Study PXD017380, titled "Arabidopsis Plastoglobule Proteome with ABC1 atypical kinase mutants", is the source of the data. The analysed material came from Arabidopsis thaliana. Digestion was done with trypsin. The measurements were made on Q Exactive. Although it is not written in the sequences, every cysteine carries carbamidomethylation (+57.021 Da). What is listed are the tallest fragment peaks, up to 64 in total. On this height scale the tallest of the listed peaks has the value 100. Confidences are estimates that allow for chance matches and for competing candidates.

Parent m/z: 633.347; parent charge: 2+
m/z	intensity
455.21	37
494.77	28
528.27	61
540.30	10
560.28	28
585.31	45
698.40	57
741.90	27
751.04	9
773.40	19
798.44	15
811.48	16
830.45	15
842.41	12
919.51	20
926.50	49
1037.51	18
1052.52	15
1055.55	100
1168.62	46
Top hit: PLEDILAQNPR
ID confidence: 0.99
Modifications: none
Share of listed intensity explained: 66%
Backbone bonds with an ion: 6 of 10
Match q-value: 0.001
Precursor neutral mass: 1264.679 Da
Residues the ladder does not order: A7-R11
What each peak is:
- y5+, 585.31
- y6+, 698.40
- y7+, 811.48
- y8+, 926.50
- y9+, 1055.55
- y9++, 528.27
- y10+, 1168.62
- b4+, 455.21